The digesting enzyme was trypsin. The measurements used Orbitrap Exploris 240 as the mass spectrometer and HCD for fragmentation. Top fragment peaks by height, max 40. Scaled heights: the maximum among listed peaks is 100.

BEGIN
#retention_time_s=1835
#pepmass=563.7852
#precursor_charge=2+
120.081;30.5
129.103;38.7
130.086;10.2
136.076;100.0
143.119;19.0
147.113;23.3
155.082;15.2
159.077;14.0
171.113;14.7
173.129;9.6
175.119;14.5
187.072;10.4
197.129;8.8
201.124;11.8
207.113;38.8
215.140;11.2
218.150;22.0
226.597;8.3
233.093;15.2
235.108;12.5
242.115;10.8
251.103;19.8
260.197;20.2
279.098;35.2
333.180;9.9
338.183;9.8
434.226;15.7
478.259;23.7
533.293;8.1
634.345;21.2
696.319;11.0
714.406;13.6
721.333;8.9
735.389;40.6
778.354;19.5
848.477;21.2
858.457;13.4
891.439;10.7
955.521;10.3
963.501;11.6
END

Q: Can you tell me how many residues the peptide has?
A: Peptide length = 10 residues.

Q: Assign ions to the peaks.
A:
147.113  y1+ +K
218.150  y2+ +A
333.180  y3+ +D
434.226  y4+ +T
533.293  y5+ +V
634.345  y6+ +T
735.389  y7+ +T
848.477  y8+ +I
963.501  y9+ +D
279.098  b2+ +YD
129.103  y1-H2O+
130.086  y1-NH3+
201.124  y2-NH3+
251.103  a2+
159.077  int. DA-CO
187.072  int. DA
197.129  int. IT-H2O
215.140  int. IT
136.076  imm. Y

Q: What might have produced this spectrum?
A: YDITTVTDAK
Confidence: 0.99

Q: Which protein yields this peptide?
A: Granule-bound starch synthase 1, chloroplastic/amyloplastic (GBSS1, Q9MAQ0), residues 373 to 382 (other genes whose proteins hold it: 2).

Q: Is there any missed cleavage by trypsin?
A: None.

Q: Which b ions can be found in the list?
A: b2.